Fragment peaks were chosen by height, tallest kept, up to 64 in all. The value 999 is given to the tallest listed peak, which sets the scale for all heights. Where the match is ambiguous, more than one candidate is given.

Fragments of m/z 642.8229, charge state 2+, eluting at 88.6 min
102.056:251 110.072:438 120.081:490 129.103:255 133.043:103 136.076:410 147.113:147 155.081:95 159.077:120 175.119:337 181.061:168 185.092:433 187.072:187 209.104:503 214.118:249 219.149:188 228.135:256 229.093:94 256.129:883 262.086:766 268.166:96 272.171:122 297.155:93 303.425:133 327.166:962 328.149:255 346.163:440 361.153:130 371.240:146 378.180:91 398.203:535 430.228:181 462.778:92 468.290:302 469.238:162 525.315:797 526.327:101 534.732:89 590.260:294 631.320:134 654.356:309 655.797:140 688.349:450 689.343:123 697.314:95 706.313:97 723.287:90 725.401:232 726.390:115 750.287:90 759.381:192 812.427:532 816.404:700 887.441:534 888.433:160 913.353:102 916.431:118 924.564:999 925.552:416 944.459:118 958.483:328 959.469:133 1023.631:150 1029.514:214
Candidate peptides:
- [+42.0106]-AAAAAAGAGPEMVR (99%)
Mods: acetylation on the N-terminus | Monoisotopic mass: 1283.6292 Da | Matched intensity: 37% | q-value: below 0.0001 | Species: Homo sapiens | Neutral mass: 1283.631 Da
Fragment matches:
102.056 251 imm. E
110.072 438 unassigned
120.081 490 unassigned
129.103 255 unassigned
133.043 103 unassigned
136.076 410 unassigned
147.113 147 unassigned
155.081 95 unassigned
159.077 120 unassigned
175.119 337 y1
181.061 168 unassigned
185.092 433 b2
187.072 187 unassigned
209.104 503 unassigned
214.118 249 internal AAA
219.149 188 unassigned
228.135 256 a3
229.093 94 unassigned
256.129 883 b3
262.086 766 unassigned
268.166 96 unassigned
272.171 122 unassigned
297.155 93 unassigned
303.425 133 unassigned
327.166 962 b4
328.149 255 unassigned
346.163 440 unassigned
361.153 130 unassigned
371.240 146 unassigned
378.180 91 unassigned
398.203 535 b5
430.228 181 unassigned
462.778 92 unassigned
468.290 302 unassigned
469.238 162 b6
525.315 797 unassigned
526.327 101 unassigned
534.732 89 unassigned
590.260 294 unassigned
631.320 134 y5
654.356 309 unassigned
655.797 140 unassigned
688.349 450 y6
689.343 123 unassigned
697.314 95 unassigned
706.313 97 unassigned
723.287 90 unassigned
725.401 232 unassigned
726.390 115 unassigned
750.287 90 unassigned
759.381 192 y7
812.427 532 unassigned
816.404 700 y8
887.441 534 y9
888.433 160 unassigned
913.353 102 unassigned
916.431 118 unassigned
924.564 999 unassigned
925.552 416 unassigned
944.459 118 unassigned
958.483 328 y10
959.469 133 unassigned
1023.631 150 unassigned
1029.514 214 y11
Probably co-isolated: AHHPTSQHGDLETPSSGDEGEILSAEGPPVR, charge 5, m/z 642.31; its peaks: b2 209.10, b3 346.16, y3 371.24, y4 468.29, y5 525.32, y6 654.36, y8 812.43

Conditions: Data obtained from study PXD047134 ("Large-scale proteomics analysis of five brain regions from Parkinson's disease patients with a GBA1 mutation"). The sample analysed here came from Homo sapiens. Cleaved with trypsin. Fragmentation by HCD; spectra measured on Q Exactive HF.